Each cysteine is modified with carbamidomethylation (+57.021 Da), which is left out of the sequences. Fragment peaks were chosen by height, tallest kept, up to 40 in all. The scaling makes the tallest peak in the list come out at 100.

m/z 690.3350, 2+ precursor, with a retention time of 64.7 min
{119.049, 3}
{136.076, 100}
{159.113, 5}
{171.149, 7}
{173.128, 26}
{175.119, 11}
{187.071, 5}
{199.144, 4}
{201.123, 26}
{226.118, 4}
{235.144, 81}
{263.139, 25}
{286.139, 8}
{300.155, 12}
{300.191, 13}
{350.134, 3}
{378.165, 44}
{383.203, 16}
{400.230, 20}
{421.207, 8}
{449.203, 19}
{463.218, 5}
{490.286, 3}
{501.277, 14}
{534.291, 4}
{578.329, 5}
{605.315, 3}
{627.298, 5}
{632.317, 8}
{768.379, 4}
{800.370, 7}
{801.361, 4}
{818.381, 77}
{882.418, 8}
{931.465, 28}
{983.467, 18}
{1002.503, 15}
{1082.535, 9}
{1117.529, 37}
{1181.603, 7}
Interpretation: YVDAIEGMTPQR (0.99)
Modifications: none | Chemical formula: C59H94N16O20S | Mass error: +0.3 ppm | Share of listed intensity explained: 77% | Cleavages seen: 8 of 11 | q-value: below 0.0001 | Source protein: Lysosome membrane protein 2 (LOC127370461, A0A8C4F2D3) | Location: 355-366 | Order taken from the database: Y1-V2, E6-G7, P10-Q11
Peak labels: 136.076 Imm-Y | 175.119 y1 | 187.071 int. DA | 226.118 int. PQ | 235.144 a2 | 263.139 b2 | 286.139 int. VDA | 300.155 int. DAI | 378.165 b3 | 383.203 y3-NH3 | 400.230 y3 | 421.207 a4 | 449.203 b4 | 501.277 y4 | 632.317 y5 | 800.370 y7-H2O | 801.361 y7-NH3 | 818.381 y7 | 931.465 y8 | 1002.503 y9 | 1117.529 y10

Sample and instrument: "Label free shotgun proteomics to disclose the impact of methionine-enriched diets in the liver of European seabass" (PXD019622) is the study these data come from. Sample origin: Dicentrarchus labrax. Sample conditions: material: liver; time: 85 days of feeding. enzyme=trypsin. Spectrometer: Q Exactive.